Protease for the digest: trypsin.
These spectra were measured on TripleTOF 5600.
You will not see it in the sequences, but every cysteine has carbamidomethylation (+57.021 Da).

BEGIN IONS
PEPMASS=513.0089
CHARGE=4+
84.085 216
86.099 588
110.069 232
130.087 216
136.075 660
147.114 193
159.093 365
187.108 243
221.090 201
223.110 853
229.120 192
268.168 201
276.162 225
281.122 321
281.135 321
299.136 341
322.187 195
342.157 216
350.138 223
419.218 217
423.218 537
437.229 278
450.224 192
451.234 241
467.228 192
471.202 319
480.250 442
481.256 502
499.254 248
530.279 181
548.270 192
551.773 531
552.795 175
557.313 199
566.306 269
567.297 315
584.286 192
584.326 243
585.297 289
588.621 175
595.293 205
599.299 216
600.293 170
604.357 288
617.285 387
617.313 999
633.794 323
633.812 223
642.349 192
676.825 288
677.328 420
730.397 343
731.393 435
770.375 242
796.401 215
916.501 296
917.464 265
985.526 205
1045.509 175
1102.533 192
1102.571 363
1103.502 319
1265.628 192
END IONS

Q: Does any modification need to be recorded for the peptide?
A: Nope.

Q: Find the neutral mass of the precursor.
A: Take the m/z, subtract 1.00728, multiply what remains by 4, and you get 2048.006 Da.

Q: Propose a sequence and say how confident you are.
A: VSVPSNLSYGEWLHGFEK 0.99

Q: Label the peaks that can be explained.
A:
m/z 86.099: L/I immonium
m/z 110.069: H immonium
m/z 130.087: y1-NH3
m/z 136.075: Y immonium
m/z 147.114: y1
m/z 159.093: W immonium
m/z 187.108: b2
m/z 268.168: b3-H2O
m/z 276.162: y2
m/z 299.136: int PSN
m/z 342.157: int HGF
m/z 350.138: int YGE
m/z 423.218: y3
m/z 437.229: int WLH
m/z 450.224: y7-NH3^2
m/z 471.202: int HGFE
m/z 480.250: y4
m/z 499.254: int PSNLS
m/z 551.773: y9^2
m/z 566.306: b6-H2O
m/z 588.621: y15^3
m/z 599.299: y5-H2O
m/z 600.293: y5-NH3
m/z 617.313: y5
m/z 676.825: y11^2
m/z 677.328: y11^2+i
m/z 730.397: y6
m/z 1045.509: y8
m/z 1102.533: y9
m/z 1265.628: y10

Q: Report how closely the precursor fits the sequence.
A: By calculation the m/z is 513.0074, which means an error of +3.0 ppm.

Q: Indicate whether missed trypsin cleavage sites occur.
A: Missed cleavages: none.

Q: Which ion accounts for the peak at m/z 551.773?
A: What appears at m/z 551.773 is y9^2, namely the last 9 residues (GEWLHGFEK), charge 2+.

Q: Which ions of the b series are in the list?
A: b2.